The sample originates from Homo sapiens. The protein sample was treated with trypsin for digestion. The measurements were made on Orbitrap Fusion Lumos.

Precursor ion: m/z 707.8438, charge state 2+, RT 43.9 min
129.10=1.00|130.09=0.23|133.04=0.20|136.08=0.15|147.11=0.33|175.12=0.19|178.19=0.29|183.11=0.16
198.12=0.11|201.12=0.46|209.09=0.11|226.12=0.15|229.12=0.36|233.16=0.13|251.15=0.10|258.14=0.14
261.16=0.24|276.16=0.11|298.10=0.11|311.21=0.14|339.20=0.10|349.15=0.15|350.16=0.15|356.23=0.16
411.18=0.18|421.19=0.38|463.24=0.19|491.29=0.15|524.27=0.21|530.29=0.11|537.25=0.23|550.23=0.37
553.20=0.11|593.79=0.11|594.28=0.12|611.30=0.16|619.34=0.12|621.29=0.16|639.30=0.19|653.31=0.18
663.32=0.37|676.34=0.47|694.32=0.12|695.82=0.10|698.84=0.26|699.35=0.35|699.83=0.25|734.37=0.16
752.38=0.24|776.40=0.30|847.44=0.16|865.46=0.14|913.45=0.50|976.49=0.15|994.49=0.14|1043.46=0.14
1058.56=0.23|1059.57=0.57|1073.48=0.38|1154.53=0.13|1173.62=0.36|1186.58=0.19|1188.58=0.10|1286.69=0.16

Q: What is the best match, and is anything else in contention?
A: EVLC[Carbamidomethyl]HLIEC[Carbamidomethyl]NK
Match confidence: confident

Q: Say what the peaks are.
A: 147.11 = y1, 261.16 = y2, 421.19 = y3, 550.23 = y4, 663.32 = y5, 776.40 = y6, 913.45 = y7, 1073.48 = y8, 537.25 = y8++, 1186.58 = y9, 593.79 = y9++, 229.12 = b2, 639.30 = b5, 752.38 = b6, 865.46 = b7, 994.49 = b8, 1154.53 = b9, 129.10 = y1-H2O, 130.09 = y1-NH3, 621.29 = b5-H2O, 734.37 = b6-H2O, 847.44 = b7-H2O, 976.49 = b8-H2O, 201.12 = a2, 698.84 = precursor-H2O++, 251.15 = int(HL), 298.10 = int(C[Carbamidomethyl]H), 411.18 = int(LC[Carbamidomethyl]H), 524.27 = int(LC[Carbamidomethyl]HL), 133.04 = C(cam) immonium, 594.28 = y9++ M+1, 699.35 = precursor-H2O++ M+1

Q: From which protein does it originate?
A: Metalloendopeptidase OMA1, mitochondrial (OMA1, Q96E52), residues 265 to 275.

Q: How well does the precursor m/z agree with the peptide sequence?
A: The calculated m/z is 707.8445, so the error is -1.0 ppm.

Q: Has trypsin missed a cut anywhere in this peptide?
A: None.

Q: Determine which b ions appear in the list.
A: b2, b5, b6, b7, b8 and b9.